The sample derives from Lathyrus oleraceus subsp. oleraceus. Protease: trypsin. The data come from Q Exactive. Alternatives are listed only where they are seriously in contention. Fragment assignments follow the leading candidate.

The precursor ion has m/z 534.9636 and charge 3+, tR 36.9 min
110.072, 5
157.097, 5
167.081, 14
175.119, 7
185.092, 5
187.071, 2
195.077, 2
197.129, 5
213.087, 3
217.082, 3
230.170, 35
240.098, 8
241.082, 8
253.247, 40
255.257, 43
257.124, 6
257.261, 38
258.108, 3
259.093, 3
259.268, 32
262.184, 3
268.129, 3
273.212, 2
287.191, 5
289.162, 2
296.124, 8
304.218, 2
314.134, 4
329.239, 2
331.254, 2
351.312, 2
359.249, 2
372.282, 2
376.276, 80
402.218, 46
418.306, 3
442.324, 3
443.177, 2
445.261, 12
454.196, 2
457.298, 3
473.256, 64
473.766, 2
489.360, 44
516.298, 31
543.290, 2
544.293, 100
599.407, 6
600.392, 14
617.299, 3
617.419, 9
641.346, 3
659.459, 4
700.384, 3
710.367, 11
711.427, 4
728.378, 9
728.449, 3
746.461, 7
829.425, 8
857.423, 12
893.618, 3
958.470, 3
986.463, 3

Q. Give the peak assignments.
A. 157.10 -> int(PS-CO), 167.08 -> int(PS-H2O), 185.09 -> int(PS), 187.07 -> int(DA), 217.08 -> int(SE), 230.17 -> whole tag, 240.10 -> int(EQ-H2O), 241.08 -> int(EE-H2O), 258.11 -> int(EQ), 259.09 -> int(EE), 287.19 -> b1, 296.12 -> int(PSE-H2O), 314.13 -> int(PSE), 359.25 -> y1-NH3, 376.28 -> y1, 402.22 -> b2, 443.18 -> int(PSEE), 445.26 -> a3, 473.26 -> b3, 489.36 -> y2, 516.30 -> a4, 544.29 -> b4, 599.41 -> y3-H2O, 600.39 -> y3-NH3, 617.42 -> y3, 641.35 -> b5, 700.38 -> a6, 710.37 -> b6-H2O, 728.38 -> b6, 728.45 -> y4-H2O, 746.46 -> y4, 829.43 -> a7, 857.42 -> b7, 958.47 -> a8, 986.46 -> b8

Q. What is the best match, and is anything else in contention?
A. (+229.16)-GDAAPSEEQLK(+229.16), near certain

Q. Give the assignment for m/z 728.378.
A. Ion b6 is the peak at m/z 728.378: the first 6 residues (GDAAPS), charge 1+.

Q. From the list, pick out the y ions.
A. y1, y2, y3 and y4.

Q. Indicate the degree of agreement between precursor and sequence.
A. The deviation from the calculated m/z of 534.9628 is +1.4 ppm.

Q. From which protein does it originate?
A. Disease resistance response protein Pi49 (DRR49A, P14710, Pisum sativum), residues 124 to 134.